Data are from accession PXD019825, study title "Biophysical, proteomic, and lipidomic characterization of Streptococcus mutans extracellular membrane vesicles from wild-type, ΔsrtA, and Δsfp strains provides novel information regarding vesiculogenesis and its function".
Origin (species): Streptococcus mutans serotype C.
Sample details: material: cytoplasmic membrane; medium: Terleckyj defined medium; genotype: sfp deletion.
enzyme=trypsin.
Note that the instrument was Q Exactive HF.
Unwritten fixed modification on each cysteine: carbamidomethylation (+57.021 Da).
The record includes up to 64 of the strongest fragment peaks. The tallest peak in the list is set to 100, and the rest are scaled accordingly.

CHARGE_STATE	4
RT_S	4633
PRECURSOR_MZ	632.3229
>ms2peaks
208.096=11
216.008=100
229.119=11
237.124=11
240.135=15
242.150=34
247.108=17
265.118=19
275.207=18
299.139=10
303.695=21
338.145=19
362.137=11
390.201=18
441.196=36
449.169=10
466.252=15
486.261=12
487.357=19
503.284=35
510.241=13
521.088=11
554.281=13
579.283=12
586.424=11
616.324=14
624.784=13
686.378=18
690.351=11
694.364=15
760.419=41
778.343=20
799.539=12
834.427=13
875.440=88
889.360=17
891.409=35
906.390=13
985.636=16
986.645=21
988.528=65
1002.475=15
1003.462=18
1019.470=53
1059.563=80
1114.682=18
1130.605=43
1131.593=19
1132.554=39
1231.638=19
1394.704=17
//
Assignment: LQEAHPDIDIYTAALDEKLNEK
Probability: 0.98
Molecular formula: C111H176N28O39
Calculated monoisotopic mass: 2525.2649 Da
Bonds covered: 12 of 21
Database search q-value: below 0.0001
Measured neutral mass: 2525.262 Da
Order taken from the database: L1-Q2, E3-H5, P6-D9, E17-K18, N20-K22
Annotation:
m/z 390.201: y_3
m/z 503.284: y_4
m/z 760.419: y_6
m/z 875.440: y_7
m/z 988.528: y_8
m/z 1059.563: y_9
m/z 1130.605: y_10
m/z 1231.638: y_11
m/z 616.324: y_11^2
m/z 1394.704: y_12
m/z 242.150: b_2
m/z 579.283: b_5
m/z 1019.470: b_9
m/z 510.241: b_9^2
m/z 1132.554: b_10
m/z 486.261: y_4-NH3
m/z 229.119: DI internal
m/z 237.124: YT-CO internal
m/z 247.108: YT-H2O internal
m/z 265.118: YT internal
m/z 338.145: EAH internal
m/z 441.196: PDID internal
m/z 554.281: PDIDI internal